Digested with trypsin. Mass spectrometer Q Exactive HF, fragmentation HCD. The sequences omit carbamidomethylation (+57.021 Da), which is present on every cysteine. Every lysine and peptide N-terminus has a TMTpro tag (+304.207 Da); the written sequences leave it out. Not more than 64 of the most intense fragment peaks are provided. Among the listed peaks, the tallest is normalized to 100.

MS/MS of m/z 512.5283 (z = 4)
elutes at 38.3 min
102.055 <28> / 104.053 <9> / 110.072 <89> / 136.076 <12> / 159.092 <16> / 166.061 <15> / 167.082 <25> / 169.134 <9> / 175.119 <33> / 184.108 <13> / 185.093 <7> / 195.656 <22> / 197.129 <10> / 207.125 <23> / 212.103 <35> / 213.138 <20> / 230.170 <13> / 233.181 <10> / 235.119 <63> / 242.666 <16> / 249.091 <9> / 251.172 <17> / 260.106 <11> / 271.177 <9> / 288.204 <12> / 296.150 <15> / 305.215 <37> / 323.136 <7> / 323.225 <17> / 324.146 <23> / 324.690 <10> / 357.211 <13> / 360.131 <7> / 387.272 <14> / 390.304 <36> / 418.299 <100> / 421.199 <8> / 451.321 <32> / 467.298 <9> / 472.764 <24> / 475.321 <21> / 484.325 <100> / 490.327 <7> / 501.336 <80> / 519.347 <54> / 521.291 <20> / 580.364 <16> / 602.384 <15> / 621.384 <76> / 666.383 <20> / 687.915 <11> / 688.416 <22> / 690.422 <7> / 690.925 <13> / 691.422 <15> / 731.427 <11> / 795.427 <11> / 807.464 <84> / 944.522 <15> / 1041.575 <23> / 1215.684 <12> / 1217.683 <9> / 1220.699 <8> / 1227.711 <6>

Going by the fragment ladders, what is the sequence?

A neutral mass of 2046.084 Da follows from the precursor at m/z 512.5283 with charge 4+.

The y-ion series, read from the C-terminus, with a start of 19.018 (water plus a proton):
y1 175.119: +156.101 = R
y2 288.204: +113.085 = L/I
y3 387.272: +99.068 = V
y4 484.325: +97.053 = P
y5 621.384: +137.059 = H
y6 807.464: +186.080 = W
y7 944.522: +137.058 = H
y8 1041.575: +97.053 = P
End of the y ladder to MH+: 1005.52 = unidentified residues

b ions in order from the N-terminus, measured from a proton (1.007):
b1 418.299: +417.292 = L/I with the terminal +304.21
b2 519.347: +101.048 = T
b3 666.383: +147.036 = M(+15.99)
b4 795.427: +129.044 = E

Across the two ladders, b 795.427 to the complement of y 1041.575: 211.10 = a gap consistent with N + P

Result: LTM[Oxidation]E{211.10}PHWHPVLR, incomplete where a mass is shown. Each L may be isoleucine.

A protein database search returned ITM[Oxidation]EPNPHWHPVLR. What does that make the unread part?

The gap of 211.10 is PN, calculated 211.096.
The peptide's calculated mass is 2046.079 Da.

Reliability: high, 99%
Marked peaks:
| m/z | ion |
|---|---|
| 175.119 | y1 |
| 288.204 | y2 |
| 387.272 | y3 |
| 484.325 | y4 |
| 242.666 | y4(2+) |
| 621.384 | y5 |
| 807.464 | y6 |
| 944.522 | y7 |
| 472.764 | y7(2+) |
| 1041.575 | y8 |
| 521.291 | y8(2+) |
| 418.299 | b1 |
| 519.347 | b2 |
| 666.383 | b3 |
| 795.427 | b4 |
| 271.177 | y2-NH3 |
| 467.298 | y4-NH3 |
| 501.336 | b2-H2O |
| 602.384 | b3-CH4SO |
| 731.427 | b4-CH4SO |
| 390.304 | a1 |
| 169.134 | int PV-CO |
| 184.108 | int PN-CO |
| 197.129 | int PV |
| 207.125 | int PH-CO |
| 212.103 | int PN |
| 235.119 | int PH |
| 249.091 | int TM[Oxidation] |
| 296.150 | int HW-CO |
| 324.146 | int HW |
| 421.199 | int PHW |
| 102.055 | imm(E) |
| 104.053 | imm(M) |
| 110.072 | imm(H) |
| 159.092 | imm(W) |
| 305.215 | whole tag |